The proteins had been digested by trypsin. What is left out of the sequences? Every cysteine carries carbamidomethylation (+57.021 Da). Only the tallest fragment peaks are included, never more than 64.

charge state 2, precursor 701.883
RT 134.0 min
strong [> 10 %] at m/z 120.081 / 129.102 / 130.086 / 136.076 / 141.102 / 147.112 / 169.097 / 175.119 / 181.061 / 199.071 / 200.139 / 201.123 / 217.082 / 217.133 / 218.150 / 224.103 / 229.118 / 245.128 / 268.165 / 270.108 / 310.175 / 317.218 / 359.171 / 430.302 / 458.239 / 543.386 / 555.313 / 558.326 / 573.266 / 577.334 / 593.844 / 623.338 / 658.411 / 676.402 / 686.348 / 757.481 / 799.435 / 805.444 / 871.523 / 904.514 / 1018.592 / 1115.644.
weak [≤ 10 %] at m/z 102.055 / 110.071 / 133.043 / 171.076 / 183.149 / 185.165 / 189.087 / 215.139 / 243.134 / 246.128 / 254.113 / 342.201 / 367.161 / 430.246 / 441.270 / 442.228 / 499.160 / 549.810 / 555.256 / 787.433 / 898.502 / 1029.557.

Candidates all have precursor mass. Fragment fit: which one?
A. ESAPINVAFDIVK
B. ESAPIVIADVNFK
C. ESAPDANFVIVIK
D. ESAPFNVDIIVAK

Result: D, ESAPFNVDIIVAK. For the b and y ions, the match counts are 6 for A, 6 for B, 6 for C and 13 for D.

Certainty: almost certain
Ion assignments:
y1 +K	147.112
y2 +A	218.150
y3 +V	317.218
y4 +I	430.302
y5 +I	543.386
y6 +D	658.411
y7 +V	757.481
y8 +N	871.523
y9 +F	1018.592
y10 +P	1115.644
y10++	558.326
y11++ +A	593.844
b2 +ES	217.082
y1-H2O	129.102
y1-NH3	130.086
y2-H2O	200.139
y2-NH3	201.123
y10-NH3++	549.810
b2-H2O	199.071
b3-H2O	270.108
b4-H2O	367.161
a1	102.055
a2	189.087
internal AP-CO	141.102
internal AP	169.097
internal PF-CO	217.133
internal DI	229.118
internal PF	245.128
internal DII	342.201
internal PFN	359.171
internal VDII	441.270
internal NVDI	442.228
internal PFNV	458.239
internal PFNVD	573.266
internal PFNVDI	686.348
imm. F	120.081